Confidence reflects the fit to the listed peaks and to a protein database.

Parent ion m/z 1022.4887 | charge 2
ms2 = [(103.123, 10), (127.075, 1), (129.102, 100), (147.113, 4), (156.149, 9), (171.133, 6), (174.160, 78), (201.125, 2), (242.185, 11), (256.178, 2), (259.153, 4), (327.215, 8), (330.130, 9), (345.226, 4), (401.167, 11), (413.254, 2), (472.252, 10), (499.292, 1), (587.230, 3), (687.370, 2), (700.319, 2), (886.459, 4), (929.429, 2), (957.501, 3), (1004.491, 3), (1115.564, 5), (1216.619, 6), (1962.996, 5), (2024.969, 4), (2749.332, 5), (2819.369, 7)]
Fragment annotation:
147.11  y1 +K
687.37  y6
886.46  y8 +AQ
957.50  y9 +A
1115.56  y11 +GT
1216.62  y12 +T
330.13  b3 +(+42.01)-SEA
401.17  b4 +A
587.23  b6 +AD
700.32  b7 +L
929.43  b9 +QT
129.10  y1-H2O
Ranking:
#1 (+42.01)-SEAAADLQTGTAAQNTPVEK (0.90)
PTMs: acetylation on the N-terminus | Formula: C84H138N24O35 | Precursor mass error: -6.3 ppm | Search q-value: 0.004 | Order not fixed by the main ion series: S1-A3, A5-D6, G10-T11, A13-Q14, N15-E19

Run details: The proteins underwent trypsin digestion.